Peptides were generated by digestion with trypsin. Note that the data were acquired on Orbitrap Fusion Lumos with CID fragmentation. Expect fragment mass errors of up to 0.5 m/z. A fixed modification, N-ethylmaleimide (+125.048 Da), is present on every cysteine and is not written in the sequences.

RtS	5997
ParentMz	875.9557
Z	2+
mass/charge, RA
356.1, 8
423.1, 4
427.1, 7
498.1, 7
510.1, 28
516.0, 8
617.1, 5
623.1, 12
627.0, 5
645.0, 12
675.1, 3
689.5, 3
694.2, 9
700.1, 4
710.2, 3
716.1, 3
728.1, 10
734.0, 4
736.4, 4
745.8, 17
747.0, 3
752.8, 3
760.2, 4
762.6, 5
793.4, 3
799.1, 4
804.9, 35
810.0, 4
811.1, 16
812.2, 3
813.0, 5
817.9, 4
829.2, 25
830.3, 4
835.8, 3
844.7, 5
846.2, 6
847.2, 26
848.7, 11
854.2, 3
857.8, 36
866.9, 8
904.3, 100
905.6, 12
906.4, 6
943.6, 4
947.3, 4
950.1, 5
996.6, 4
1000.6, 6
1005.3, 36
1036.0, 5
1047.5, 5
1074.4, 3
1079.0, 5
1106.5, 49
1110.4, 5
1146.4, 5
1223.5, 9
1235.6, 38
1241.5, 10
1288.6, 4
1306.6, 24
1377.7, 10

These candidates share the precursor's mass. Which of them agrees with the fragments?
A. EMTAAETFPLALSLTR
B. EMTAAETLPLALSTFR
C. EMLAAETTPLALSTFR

Candidate C, EMLAAETTPLALSTFR. Matched fragment ions of the b and y series: 3 for A, 10 for B and 17 for C.

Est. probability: 99%
Identified fragments:
b3-H2O	356.1
y3	423.1
b4-H2O	427.1
b5-H2O	498.1
y4	510.1
b5	516.0
a6	617.1
y5	623.1
b6-H2O	627.0
b6 or y12-H2O^2	645.0
y6	694.2
b7-H2O	728.1
y14^2	745.8
y15^2	811.1
b8-H2O	829.2
b8-H2O 13C	830.3
b8	847.2
precursor-H2O^2	866.9
y8	904.3
y9	1005.3
y10	1106.5
b11-H2O	1110.4
b12-H2O	1223.5
y11	1235.6
b12	1241.5
y12-H2O	1288.6
y12	1306.6
y13	1377.7